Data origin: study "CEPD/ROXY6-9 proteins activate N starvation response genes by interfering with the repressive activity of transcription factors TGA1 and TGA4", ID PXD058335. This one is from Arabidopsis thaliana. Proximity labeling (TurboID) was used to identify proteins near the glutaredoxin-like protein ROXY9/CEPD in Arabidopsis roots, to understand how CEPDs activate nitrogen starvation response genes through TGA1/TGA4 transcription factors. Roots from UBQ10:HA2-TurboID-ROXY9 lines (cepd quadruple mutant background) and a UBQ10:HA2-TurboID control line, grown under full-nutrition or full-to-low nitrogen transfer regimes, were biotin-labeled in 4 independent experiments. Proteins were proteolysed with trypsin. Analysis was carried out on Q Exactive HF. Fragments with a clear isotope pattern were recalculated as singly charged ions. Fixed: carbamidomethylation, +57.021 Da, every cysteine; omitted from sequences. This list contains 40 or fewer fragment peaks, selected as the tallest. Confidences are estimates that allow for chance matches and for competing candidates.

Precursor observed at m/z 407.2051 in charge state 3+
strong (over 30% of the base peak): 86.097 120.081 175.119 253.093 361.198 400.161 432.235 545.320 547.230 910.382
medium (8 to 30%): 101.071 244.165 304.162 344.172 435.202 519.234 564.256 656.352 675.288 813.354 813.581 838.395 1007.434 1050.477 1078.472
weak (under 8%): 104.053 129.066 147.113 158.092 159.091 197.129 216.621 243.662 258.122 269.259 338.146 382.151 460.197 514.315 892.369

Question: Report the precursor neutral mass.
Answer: Take the m/z, subtract 1.00728, multiply what remains by 3, and you get 1218.593 Da.

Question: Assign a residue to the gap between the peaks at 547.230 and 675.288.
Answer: They sit 128.058 apart, and that matches glutamine (Q) (residue mass 128.059).

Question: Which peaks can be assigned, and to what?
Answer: y3 = 432.235, b3 = 400.161, immonium L/I = 86.097, y2 = 361.198, b2 = 253.093, y1 = 175.119, y4 = 545.320, immonium F = 120.081, b4 = 547.230, a4 = 519.234, b5 = 675.288, immonium Q = 101.071, y5-17 = 656.352, y2-17 = 344.172, immonium W = 159.091, b3-18 = 382.151, int AW = 258.122, y1-17 = 158.092, y3^2+ = 216.621, b5^2+ = 338.146

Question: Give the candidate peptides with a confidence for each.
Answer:
- DHFFQLAWR, 99%

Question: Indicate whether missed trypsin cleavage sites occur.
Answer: Missed cleavages: none.

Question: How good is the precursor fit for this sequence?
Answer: The theoretical value, m/z 407.2051, yields a relative error of 0.0 ppm.

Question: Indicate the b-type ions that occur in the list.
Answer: b2, b3, b4 and b5.

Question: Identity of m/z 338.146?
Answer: m/z 338.146 is b5^2+: the first 5 residues (DHFFQ), charge 2+.